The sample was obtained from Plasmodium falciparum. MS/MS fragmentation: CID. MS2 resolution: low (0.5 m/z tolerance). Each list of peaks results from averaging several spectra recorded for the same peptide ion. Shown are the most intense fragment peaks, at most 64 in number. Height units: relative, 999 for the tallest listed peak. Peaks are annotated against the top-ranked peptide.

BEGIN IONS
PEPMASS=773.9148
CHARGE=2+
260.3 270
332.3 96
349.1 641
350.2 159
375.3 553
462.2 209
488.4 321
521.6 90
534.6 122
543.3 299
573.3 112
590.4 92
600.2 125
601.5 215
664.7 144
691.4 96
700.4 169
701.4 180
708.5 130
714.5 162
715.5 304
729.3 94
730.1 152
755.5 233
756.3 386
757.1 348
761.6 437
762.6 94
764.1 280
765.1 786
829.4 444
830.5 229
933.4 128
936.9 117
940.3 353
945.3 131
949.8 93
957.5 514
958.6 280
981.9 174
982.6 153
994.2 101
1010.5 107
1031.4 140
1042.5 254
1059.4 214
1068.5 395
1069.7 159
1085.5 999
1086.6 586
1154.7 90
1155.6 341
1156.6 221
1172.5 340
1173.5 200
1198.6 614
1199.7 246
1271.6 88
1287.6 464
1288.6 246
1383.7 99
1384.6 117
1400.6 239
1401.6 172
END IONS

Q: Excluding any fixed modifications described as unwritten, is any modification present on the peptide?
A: No.

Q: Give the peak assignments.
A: 260.3 is y2; 375.3 is y3; 488.4 is y4; 715.5 is y6; 829.4 is y7; 957.5 is y8; 1085.5 is y9; 543.3 is y9^2+; 1198.6 is y10; 349.1 is b3; 462.2 is b4; 590.4 is b5; 1059.4 is b9; 1172.5 is b10; 1287.6 is b11; 1400.6 is b12; 1068.5 is y9-NH3; 573.3 is b5-NH3; 700.4 is b6-H2O; 1042.5 is b9-NH3; 1155.6 is b10-NH3; 1383.7 is b12-NH3; 765.1 is precursor-H2O^2+; 350.2 is b3 M+1; 830.5 is y7 M+1; 958.6 is y8 M+1; 1069.7 is y9-NH3 M+1; 1086.6 is y9 M+1; 1156.6 is b10-NH3 M+1; 1173.5 is b10 M+1; 1199.7 is y10 M+1; 1288.6 is b11 M+1; 1401.6 is b12 M+1

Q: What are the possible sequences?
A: NSFIQQNNLLDLK, confident

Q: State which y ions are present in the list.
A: y2, y3, y4, y6, y7, y8, y9 and y10.

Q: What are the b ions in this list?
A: b3, b4, b5, b9, b10, b11 and b12.